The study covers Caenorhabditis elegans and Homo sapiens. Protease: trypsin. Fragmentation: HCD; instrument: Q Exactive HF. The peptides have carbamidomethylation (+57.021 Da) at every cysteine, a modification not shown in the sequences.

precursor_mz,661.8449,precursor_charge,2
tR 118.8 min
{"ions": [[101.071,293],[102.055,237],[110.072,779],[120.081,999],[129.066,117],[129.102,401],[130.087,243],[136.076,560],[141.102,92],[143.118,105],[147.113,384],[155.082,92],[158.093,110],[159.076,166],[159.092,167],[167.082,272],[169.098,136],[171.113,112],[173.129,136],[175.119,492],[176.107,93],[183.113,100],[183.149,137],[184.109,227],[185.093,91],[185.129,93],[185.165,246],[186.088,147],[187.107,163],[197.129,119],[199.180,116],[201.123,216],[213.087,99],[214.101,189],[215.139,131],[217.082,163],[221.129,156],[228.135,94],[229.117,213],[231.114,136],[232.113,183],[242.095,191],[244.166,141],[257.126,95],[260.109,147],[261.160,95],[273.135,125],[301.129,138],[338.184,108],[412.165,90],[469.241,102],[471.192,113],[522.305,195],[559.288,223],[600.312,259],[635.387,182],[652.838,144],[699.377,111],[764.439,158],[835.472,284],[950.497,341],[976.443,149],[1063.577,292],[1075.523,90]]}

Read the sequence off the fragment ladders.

With m/z 661.8449 and charge 2+, the precursor has a neutral mass of 1321.675 Da.

Reading the y ions from the C-terminus, with water plus a proton (19.018) as the start:
y1 175.119: +156.101 = R
y2 338.184: +163.065 = Y
y4 522.305: +184.121 = possibly A + L/I (order not shown)
y5 635.387: +113.082 = L/I
y6 764.439: +129.052 = E
y7 835.472: +71.033 = A
y8 950.497: +115.025 = D
y9 1063.577: +113.080 = L/I
Delta mass, final y ion to intact peptide (MH+): 259.11 = possibly C(+57.02) + V, or M + Q (order not shown)

Putting the steps together: (259.11 Da)LDAEL(184.121 Da)YR. This is not a full sequence. L is written for L/I.

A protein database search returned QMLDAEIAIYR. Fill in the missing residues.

Gap 259.11 -> QM (259.099)
Gap 184.121 -> AI (184.121)
Peptide mass: 1321.670 Da (calculated).

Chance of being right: 99%
Marked peaks: 101.071 -> a1; 102.055 -> Imm-E; 136.076 -> Imm-Y; 158.093 -> y1-NH3; 175.119 -> y1; 232.113 -> a2; 242.095 -> b2-H2O; 260.109 -> b2; 338.184 -> y2; 471.192 -> b4-NH3; 522.305 -> y4; 635.387 -> y5; 652.838 -> precursor-H2O²⁺; 764.439 -> y6; 835.472 -> y7; 950.497 -> y8; 1063.577 -> y9